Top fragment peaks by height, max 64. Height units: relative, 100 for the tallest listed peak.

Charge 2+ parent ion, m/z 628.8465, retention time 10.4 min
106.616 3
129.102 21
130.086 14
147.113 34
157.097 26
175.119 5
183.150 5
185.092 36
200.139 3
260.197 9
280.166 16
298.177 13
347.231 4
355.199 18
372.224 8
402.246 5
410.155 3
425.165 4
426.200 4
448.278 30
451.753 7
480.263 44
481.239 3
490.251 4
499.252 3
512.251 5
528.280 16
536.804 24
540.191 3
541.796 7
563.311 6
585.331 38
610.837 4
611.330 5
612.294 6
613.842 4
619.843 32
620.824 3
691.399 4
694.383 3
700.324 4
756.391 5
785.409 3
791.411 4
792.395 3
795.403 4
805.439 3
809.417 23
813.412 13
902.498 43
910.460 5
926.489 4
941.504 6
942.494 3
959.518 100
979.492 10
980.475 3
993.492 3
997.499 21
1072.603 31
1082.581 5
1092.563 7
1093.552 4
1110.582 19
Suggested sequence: SPIGPNKDTSIK
Certainty: near certain, 99%
Not ruled out: none in contention
Chemical formula: C54H93N15O19 | Cleavages seen: 11 of 11 | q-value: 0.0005 | Protein: 5,10-methylenetetrahydromethanopterin reductase (mer, Q6M159) | Location: 299-310 | Precursor neutral mass: 1255.678 Da | Peptide ends: one end was not made by the enzyme
Fragment ions: 129.10: y1-H2O | 130.09: y1-NH3 | 147.11: y1 | 157.10: a2 | 185.09: b2 | 260.20: y2 | 280.17: b3-H2O | 298.18: b3 | 347.23: y3 | 355.20: b4 | 448.28: y4 | 451.75: y8 2+ | 480.26: y9 2+ | 490.25: b10-H2O 2+ | 499.25: b10 2+ | 536.80: y10 2+ | 585.33: y11 2+ | 619.84: prec-H2O 2+ | 691.40: y6 | 694.38: b7 | 791.41: b8-H2O | 792.40: b8-NH3 | 805.44: y7 | 809.42: b8 | 902.50: y8 | 910.46: b9 | 941.50: y9-H2O | 942.49: y9-NH3 | 959.52: y9 | 979.49: b10-H2O | 980.48: b10-NH3 | 997.50: b10 | 1072.60: y10 | 1082.58: a11 | 1092.56: b11-H2O | 1093.55: b11-NH3 | 1110.58: b11

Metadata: Organisms in this study: Nitratidesulfovibrio vulgaris str. Hildenborough and Methanococcus maripaludis S2. The sample: treatment: monoculture; material: whole cells; medium: CCMA medium, anaerobic, 37 °C; time: stationary phase. The protease here was trypsin. Measured on Orbitrap Exploris 480 (HCD).